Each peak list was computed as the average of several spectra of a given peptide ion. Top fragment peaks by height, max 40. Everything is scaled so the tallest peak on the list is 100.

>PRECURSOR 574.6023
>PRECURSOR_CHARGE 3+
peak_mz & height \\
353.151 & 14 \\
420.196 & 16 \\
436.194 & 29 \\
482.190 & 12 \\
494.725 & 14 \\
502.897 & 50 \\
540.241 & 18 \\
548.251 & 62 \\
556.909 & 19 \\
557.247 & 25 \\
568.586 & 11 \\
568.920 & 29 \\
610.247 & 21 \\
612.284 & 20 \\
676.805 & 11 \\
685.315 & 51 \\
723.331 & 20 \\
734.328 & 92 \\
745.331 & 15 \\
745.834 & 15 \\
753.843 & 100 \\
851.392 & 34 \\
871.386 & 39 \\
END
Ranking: {"SQHEQLQHWQMNR": 0.99}
PTMs: none | Matched intensity: 91% | Stretches of unproven order: S1-Q2, M11-R13
Interpreted peaks:
- 353.151: b(3)
- 420.196: y(3)
- 436.194: y(6)²⁺
- 482.190: b(4)
- 494.725: b(8)²⁺
- 502.897: y(11)³⁺
- 548.251: y(4)
- 568.586: precursor-H2O³⁺
- 568.920: precursor-NH3³⁺
- 610.247: b(5)
- 612.284: y(9)-NH3²⁺
- 676.805: y(10)-NH3²⁺
- 685.315: y(10)²⁺
- 723.331: b(6)
- 734.328: y(5)
- 745.331: y(11)-NH3²⁺
- 745.834: y(11)-NH3²⁺ M+1
- 753.843: y(11)²⁺
- 851.392: b(7)
- 871.386: y(6)

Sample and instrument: This sample is of Zea mays origin. MS2 fragmentation method: CID.